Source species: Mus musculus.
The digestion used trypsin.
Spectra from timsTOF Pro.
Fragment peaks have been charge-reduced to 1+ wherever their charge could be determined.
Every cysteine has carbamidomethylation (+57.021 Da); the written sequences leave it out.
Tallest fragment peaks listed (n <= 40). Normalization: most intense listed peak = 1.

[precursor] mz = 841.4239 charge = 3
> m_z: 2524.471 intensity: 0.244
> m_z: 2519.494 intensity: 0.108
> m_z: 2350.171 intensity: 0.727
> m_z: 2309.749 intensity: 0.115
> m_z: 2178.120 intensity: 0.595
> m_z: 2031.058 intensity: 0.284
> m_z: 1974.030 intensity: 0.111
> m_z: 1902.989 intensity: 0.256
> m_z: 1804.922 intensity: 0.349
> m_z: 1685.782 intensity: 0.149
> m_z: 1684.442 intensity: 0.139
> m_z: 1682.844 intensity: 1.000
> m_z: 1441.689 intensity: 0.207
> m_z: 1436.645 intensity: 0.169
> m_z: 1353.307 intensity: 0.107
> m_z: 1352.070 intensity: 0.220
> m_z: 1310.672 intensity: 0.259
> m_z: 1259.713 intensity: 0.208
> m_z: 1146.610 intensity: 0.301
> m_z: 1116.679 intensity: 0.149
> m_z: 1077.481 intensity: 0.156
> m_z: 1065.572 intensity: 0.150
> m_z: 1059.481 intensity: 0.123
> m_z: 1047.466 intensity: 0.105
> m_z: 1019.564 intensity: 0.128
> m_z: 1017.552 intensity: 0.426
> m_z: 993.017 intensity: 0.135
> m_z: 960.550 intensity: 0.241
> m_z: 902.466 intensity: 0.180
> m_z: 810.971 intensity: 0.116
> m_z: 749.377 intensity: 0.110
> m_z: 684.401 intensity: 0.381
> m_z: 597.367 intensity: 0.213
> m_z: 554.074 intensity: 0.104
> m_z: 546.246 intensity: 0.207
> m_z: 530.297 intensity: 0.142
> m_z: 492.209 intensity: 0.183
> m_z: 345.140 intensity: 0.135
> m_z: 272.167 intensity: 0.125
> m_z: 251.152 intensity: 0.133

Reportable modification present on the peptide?
No reportable modification.

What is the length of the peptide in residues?
24 residues.

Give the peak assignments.
597.37 -> y5, 684.40 -> y6 +S, 960.55 -> y8 +YL, 1146.61 -> y10 +EG, 1259.71 -> y11 +L, 902.47 -> y16²⁺, 1902.99 -> y17 +V, 1974.03 -> y18 +A, 2031.06 -> y19 +G, 2178.12 -> y20 +F, 2350.17 -> y22 +GD, 345.14 -> b4, 492.21 -> b5 +F, 1077.48 -> b12, 1059.48 -> b12-H2O, 251.15 -> internal-LH

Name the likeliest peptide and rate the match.
TAGDFGAVGATEWLEGYLSSLHLK
Estimated confidence: almost certain
Alternatives: -

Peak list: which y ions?
y5, y6, y8, y10, y11, y16, y17, y18, y19, y20 and y22.

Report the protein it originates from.
Transferrin receptor protein 1 (Tfrc, Q62351), residues 457 to 480.

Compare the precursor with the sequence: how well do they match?
The calculated m/z comes out at 841.4236, for an error of +0.4 ppm.